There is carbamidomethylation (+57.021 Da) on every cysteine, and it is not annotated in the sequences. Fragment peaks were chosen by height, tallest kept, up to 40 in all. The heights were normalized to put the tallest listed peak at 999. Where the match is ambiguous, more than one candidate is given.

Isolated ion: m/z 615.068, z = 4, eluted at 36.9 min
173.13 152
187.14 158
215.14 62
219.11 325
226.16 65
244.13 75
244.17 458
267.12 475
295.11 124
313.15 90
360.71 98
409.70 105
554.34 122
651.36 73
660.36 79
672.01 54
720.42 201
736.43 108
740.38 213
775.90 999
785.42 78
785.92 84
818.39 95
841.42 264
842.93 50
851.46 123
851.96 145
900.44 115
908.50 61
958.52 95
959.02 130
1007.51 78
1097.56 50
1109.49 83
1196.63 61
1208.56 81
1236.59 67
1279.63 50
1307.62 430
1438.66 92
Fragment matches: [(244.13, "b3"), (313.15, "b4-H2O"), (360.71, "y7-H3PO4++"), (409.70, "y7++"), (554.34, "y5"), (672.01, "y18+++"), (720.42, "y7-H3PO4"), (736.43, "y14-H3PO4++"), (785.42, "y14++"), (785.92, "y14++ isotope"), (818.39, "y7"), (842.93, "y15++"), (851.46, "y16-H3PO4++"), (851.96, "y16-H3PO4++ isotope"), (900.44, "y16++"), (958.52, "y18-H3PO4++"), (959.02, "y18-H3PO4++ isotope"), (1007.51, "y18++")]
Peptide: SGVSITIDDPVRTAQVPS[Phospho]PPRGK
ID confidence: high, 90%
Other possibilities: n/a
Modifications: phosphorylation on S18; Formula: C102H174N31O37P; Calculated monoisotopic mass: 2456.2425 Da; Explained intensity: 29%; Cleavages seen: 7 of 22; Observed mass: 2456.243 Da; Order taken from the database: S1-V3, S4-I5, T6-I7, P10-V16, P17-S18, P19-K23

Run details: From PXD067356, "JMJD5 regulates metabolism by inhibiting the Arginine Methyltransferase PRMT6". The study covers Homo sapiens and Mus musculus. Sample conditions: genotype: JMJD5 catalytically dead mutant. Protease used: trypsin. The fragmentation method was HCD, and the measurements were made on Orbitrap Fusion Lumos.